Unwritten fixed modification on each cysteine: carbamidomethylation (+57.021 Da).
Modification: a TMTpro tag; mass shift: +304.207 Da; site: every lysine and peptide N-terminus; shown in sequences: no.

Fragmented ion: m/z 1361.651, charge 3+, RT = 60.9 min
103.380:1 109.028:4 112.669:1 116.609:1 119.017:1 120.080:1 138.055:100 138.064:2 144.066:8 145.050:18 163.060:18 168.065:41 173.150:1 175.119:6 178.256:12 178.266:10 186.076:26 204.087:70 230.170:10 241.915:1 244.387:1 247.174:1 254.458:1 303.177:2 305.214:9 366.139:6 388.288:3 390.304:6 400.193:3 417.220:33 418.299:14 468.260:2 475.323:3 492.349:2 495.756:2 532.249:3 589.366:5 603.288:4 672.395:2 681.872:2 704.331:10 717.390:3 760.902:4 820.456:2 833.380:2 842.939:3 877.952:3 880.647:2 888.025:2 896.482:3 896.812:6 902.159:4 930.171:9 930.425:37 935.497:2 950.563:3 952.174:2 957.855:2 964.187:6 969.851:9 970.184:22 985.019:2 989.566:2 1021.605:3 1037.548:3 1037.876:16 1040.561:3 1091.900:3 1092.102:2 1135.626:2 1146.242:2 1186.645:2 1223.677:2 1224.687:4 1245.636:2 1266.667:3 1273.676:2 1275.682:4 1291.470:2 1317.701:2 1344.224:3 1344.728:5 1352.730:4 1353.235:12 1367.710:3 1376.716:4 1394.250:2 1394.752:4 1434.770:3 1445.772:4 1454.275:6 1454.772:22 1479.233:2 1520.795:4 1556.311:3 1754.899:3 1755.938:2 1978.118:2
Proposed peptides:
#1 LGN[Glycan:HexNAc2Hex6]FTLAYSAKPETADNQR (confidence 0.90)
Modifications: an N-glycan of composition HexNAc2Hex6 on N3 | Elemental formula: C159[13C]14H278N30[15N]4O77 | Theoretical neutral mass: 4081.9234 Da | Matched intensity: 66% | Protein match: Ecto-ADP-ribosyltransferase 3 (Art3, Q8R2G4) | Residues: 180-198 | Observed mass: 4081.931 Da | Residues the ladder does not order: T5-L6
Peak identities: F immonium 120.080, oxonium HexNAc fragment 138.055, oxonium HexNAc fragment 144.066, oxonium HexNAc-2H2O 168.065, y1 175.119, oxonium HexNAc-H2O 186.076, oxonium HexNAc 204.087, y2 303.177, tag ion 305.214, oxonium HexHexNAc 366.139, a1 390.304, y3-17 400.193, y3 417.220, b1 418.299, b2 475.323, y4 532.249, b3 589.366, y5 603.288, y9^2 681.872, y6 704.331, y10^2 717.390, y11^2 760.902, b5-17 820.456, y7 833.380, y13^2 877.952, b11^2 888.025, Y0^3 902.159, y8 930.425, b6 950.563, Y1^3 969.851, Y1^3 13C 970.184, y15^2 985.019, b7 1021.605, Y2^3 1037.548, b16-18^2 1135.626, y9-18 1344.728, Y0^2 1352.730, Y1^2 1454.275, y11 1520.795, y13 1754.899

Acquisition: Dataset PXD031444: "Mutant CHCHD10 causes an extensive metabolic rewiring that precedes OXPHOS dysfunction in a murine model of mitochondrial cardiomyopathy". Sample species: Mus musculus. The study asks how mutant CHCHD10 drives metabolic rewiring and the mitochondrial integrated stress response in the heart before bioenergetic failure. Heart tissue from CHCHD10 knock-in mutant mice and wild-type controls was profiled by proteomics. The peptides result from digestion with trypsin. The instrument in this experiment was Orbitrap Fusion Lumos; ions were fragmented by HCD.